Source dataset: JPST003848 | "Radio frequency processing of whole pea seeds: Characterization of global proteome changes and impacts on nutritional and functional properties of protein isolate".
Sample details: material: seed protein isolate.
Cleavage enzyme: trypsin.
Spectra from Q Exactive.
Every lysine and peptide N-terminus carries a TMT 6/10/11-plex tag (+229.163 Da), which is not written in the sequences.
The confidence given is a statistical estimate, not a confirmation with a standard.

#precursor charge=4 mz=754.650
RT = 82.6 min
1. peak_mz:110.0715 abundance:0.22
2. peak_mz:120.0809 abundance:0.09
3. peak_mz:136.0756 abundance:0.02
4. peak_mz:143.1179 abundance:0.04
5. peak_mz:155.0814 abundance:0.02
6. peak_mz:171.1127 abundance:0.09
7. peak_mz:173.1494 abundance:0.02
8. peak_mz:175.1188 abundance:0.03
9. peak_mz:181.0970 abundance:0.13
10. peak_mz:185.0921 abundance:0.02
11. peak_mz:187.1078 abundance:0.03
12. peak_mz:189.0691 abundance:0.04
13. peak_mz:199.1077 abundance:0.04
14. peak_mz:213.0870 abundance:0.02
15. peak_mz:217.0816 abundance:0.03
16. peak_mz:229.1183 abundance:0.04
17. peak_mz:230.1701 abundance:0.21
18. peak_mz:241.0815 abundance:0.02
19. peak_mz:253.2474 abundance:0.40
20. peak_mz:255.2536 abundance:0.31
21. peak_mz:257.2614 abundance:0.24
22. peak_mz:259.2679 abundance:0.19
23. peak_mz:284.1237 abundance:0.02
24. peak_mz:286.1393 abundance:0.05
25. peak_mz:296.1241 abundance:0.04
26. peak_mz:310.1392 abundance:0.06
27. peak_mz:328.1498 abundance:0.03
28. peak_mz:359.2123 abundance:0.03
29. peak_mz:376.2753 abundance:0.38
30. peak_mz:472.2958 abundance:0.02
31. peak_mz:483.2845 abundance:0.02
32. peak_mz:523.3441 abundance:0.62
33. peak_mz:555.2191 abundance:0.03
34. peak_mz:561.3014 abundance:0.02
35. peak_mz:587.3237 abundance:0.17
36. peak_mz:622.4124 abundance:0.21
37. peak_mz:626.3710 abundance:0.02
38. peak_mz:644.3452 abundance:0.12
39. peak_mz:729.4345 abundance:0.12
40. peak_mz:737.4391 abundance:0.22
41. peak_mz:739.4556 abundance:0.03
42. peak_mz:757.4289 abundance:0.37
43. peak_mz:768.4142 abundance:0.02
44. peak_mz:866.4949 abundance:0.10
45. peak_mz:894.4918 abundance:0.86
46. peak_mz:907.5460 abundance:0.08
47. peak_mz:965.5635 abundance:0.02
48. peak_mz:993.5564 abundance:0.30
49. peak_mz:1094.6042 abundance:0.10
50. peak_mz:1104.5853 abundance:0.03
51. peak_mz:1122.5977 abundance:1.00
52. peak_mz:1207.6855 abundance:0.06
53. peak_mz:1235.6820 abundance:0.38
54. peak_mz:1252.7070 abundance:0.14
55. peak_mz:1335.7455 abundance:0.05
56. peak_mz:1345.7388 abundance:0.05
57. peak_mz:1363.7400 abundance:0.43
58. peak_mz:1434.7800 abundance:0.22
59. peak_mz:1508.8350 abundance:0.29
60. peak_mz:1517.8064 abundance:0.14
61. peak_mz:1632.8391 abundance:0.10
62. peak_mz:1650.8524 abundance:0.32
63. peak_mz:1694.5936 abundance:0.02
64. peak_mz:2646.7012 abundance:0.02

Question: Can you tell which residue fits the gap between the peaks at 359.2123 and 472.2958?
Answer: With a residue mass of 113.0841, leucine or isoleucine (L/I) matches the gap of 113.0835.

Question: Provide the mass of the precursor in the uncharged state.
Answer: Result 3014.571 Da; calc: (m/z − 1.00728) × 4.

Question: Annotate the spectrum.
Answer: 1122.5977 is b_8, 894.4918 is b_6, 523.3441 is y_2, 1363.7400 is b_10, 1235.6820 is b_9, 376.2753 is y_1, 757.4289 is b_5, 1650.8524 is b_13, 993.5564 is b_7, 110.0715 is H immonium, 1434.7800 is b_11, 737.4391 is y_4, 622.4124 is y_3, 230.1701 is whole tag, 587.3237 is b_3, 1517.8064 is b_12-H2O, 181.0970 is int PT-H2O, 729.4345 is a_5, 644.3452 is b_4, 866.4949 is a_6, 1094.6042 is a_8, 1632.8391 is b_13-H2O, 120.0809 is F immonium, 171.1127 is int GI, 907.5460 is y_6, 310.1392 is int PTE-H2O, 1207.6855 is a_9, 286.1393 is int LDG, 1335.7455 is a_10, 1345.7388 is b_10-H2O, 199.1077 is int PT, 189.0691 is int MG, 143.1179 is int GI-CO, 229.1183 is int LD, 328.1498 is int PTE, 359.2123 is b_1, 1104.5853 is b_8-H2O, 217.0816 is int TD, 213.0870 is int DP, 768.4142 is b_12^2, 185.0921 is int DP-CO, 472.2958 is b_2, 965.5635 is a_7

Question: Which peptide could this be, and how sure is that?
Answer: ELDGIHVELQATDPTEMGLDVFK
Estimated probability: 99%